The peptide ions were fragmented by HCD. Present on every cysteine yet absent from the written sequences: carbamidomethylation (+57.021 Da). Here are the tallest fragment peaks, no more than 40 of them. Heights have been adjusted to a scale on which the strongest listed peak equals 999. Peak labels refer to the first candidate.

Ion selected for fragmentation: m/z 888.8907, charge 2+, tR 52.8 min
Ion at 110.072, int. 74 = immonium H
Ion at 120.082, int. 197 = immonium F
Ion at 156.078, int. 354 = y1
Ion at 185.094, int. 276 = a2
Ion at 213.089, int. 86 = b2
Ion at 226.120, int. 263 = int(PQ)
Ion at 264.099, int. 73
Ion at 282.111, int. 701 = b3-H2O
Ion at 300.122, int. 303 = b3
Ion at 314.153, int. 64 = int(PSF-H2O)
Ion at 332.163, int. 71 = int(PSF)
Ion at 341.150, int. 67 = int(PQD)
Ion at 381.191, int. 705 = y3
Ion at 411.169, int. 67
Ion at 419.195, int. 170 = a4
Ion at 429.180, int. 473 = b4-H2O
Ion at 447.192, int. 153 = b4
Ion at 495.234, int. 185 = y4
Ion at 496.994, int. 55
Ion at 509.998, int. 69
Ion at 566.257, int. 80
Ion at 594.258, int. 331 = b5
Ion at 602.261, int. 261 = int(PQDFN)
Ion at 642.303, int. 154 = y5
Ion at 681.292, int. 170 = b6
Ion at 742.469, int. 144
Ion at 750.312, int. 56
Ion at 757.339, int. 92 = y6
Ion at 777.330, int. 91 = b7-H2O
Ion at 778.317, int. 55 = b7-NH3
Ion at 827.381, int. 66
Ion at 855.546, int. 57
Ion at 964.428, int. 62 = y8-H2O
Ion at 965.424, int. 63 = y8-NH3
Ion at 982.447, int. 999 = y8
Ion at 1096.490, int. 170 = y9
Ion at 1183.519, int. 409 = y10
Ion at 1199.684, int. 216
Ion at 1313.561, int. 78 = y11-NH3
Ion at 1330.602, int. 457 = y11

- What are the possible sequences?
  DPSFFSNPQDFNPQH, 0.99

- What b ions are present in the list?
  b2, b3, b4, b5 and b6.

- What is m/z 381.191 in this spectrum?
  m/z 381.191 is labelled y3, which refers to the last 3 residues (PQH), charge 1+.